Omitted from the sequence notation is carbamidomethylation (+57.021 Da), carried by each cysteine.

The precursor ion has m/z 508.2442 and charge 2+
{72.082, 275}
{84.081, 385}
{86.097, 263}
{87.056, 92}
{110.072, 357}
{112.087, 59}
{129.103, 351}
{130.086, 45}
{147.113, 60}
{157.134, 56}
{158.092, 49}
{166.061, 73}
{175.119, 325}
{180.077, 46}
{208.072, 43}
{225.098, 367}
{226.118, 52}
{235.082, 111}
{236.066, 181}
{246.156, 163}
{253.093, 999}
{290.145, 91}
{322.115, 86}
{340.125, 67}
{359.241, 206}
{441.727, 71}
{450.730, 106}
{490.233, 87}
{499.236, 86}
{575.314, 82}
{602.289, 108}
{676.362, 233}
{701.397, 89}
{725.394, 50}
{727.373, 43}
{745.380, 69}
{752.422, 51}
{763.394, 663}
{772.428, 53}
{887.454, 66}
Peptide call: DHSTTDLAR [0.99]
Modifications: none | Chemical formula: C40H66N14O17 | Precursor mass error: +0.8 ppm | Intensity explained: 65% | Bond coverage: 7 of 8 | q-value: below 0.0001 | Order taken from the database: T5-D6
Labelled peaks: b2+ (253.093) | y7+ (763.394) | a2+ (225.098) | imm H (110.072) | y1+ (175.119) | imm L/I (86.097) | y6+ (676.362) | y3+ (359.241) | y2+ (246.156) | b2-H2O+ (235.082) | y8++ (450.730) | b3-H2O+ (322.115) | p-H2O++ (499.236) | y5+ (575.314) | y8-H2O++ (441.727) | y7-H2O+ (745.380) | b3+ (340.125) | imm R-NH3 (112.087) | y1-NH3+ (158.092)

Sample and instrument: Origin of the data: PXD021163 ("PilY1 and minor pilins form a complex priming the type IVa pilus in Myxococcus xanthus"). The material is from Myxococcus xanthus DK 1622. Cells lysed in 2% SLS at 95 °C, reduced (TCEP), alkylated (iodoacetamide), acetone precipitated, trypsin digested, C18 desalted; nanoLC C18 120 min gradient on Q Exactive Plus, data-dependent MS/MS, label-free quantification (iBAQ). Recorded for this sample: strain: DK1622 derivative. The peptides result from digestion with trypsin.